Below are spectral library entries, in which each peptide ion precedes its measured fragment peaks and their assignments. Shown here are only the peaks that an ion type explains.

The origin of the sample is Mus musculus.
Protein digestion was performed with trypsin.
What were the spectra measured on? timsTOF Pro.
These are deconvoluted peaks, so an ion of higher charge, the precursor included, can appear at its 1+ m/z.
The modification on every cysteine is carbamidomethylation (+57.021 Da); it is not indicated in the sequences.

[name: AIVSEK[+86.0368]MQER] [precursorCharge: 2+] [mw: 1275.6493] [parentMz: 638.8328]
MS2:
1276.658, 1.000 <parent>;
1092.537, 0.865 <y8>;
993.465, 0.854 <y7>;
563.262, 0.292 <y4>;
714.407, 0.116 <b6>;
906.428, 0.101 <y6>;
760.365, 0.072 <y5-NH3>;
777.402, 0.049 <y5>;
284.194, 0.035 <b3>;
1075.513, 0.028 <y8-NH3>
How sure: fairly confident

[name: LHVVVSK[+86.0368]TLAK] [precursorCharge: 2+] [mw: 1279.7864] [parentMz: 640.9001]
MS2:
1280.792, 1.000 <parent>;
1030.652, 0.116 <y9>;
931.586, 0.111 <y8>;
1167.711, 0.074 <y10>;
350.220, 0.039 <b3>;
832.516, 0.036 <y7>;
733.439, 0.023 <y6>;
449.286, 0.022 <b4>;
251.152, 0.020 <b2>;
548.353, 0.018 <b5>;
849.519, 0.011 <b7>;
635.381, 0.010 <b6>
How sure: fairly confident

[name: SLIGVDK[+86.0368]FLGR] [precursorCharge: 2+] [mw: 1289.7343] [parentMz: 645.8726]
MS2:
977.541, 1.000 <y8>;
1090.626, 0.756 <y9>;
821.453, 0.558 <y6>;
1290.742, 0.376 <parent>;
706.426, 0.156 <y5>;
492.290, 0.100 <y4>;
470.298, 0.079 <b5>;
920.522, 0.078 <y7>;
799.452, 0.069 <b7>;
1059.608, 0.054 <b9>;
314.205, 0.053 <b3>;
442.301, 0.052 <a5>;
1203.719, 0.052 <y10>;
232.140, 0.048 <y2>;
1041.599, 0.033 <b9-H2O>;
371.233, 0.027 <b4>;
536.814, 0.022 <y9-H2O^2>;
946.521, 0.022 <b8>
How sure: fairly confident